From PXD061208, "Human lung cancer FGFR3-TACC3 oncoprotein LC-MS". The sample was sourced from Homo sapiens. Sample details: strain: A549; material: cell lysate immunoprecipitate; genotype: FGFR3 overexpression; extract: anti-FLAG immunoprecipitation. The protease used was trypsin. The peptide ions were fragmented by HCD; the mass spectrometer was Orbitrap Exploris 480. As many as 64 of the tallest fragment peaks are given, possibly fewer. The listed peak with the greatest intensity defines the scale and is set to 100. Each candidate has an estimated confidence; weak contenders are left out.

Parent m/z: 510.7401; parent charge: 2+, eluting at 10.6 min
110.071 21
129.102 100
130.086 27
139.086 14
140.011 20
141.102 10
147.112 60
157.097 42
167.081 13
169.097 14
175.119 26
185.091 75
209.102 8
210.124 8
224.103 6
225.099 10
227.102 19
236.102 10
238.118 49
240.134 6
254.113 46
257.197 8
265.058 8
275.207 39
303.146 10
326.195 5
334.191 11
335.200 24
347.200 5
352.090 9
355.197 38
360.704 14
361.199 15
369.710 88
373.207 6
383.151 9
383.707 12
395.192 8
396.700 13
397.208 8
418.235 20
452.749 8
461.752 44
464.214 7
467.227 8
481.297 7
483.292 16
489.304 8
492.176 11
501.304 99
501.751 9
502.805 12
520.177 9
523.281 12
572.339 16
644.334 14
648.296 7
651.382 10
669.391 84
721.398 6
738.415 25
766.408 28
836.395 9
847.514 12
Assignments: 147.112 [y1 +K]; 275.207 [y2 +K]; 501.304 [y4 +PE]; 572.339 [y5 +A]; 669.391 [y6 +P]; 335.200 [y6 2+]; 836.395 [y7 +S[Phospho]]; 467.227 [y8 2+ +P]; 185.091 [b2 +SP]; 352.090 [b3 +S[Phospho]]; 520.177 [b5 +PA]; 129.102 [y1-H2O]; 130.086 [y1-NH3]; 257.197 [y2-H2O]; 483.292 [y4-H2O]; 651.382 [y6-H2O]; 326.195 [y6-H2O 2+]; 738.415 [y7-H3PO4]; 369.710 [y7-H3PO4 2+]; 418.235 [y8-H3PO4 2+]; 167.081 [b2-H2O]; 254.113 [b3-H3PO4]; 648.296 [b7-H3PO4]; 157.097 [a2]; 461.752 [prec-H3PO4 2+]; 141.102 [int(PA-CO)]; 169.097 [int(PA)]; 227.102 [int(PE)]; 265.058 [int(PS[Phospho])]; 355.197 [int(PEK)]; 395.192 [int(PAPE)]
Best hit: SPS[Phospho]PAPEKK
Confidence: 99%
Error: -3.2 ppm
Explained intensity: 70%
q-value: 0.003
From protein: Serine/arginine repetitive matrix protein 1 (SRRM1, Q8IYB3)
Species: Homo sapiens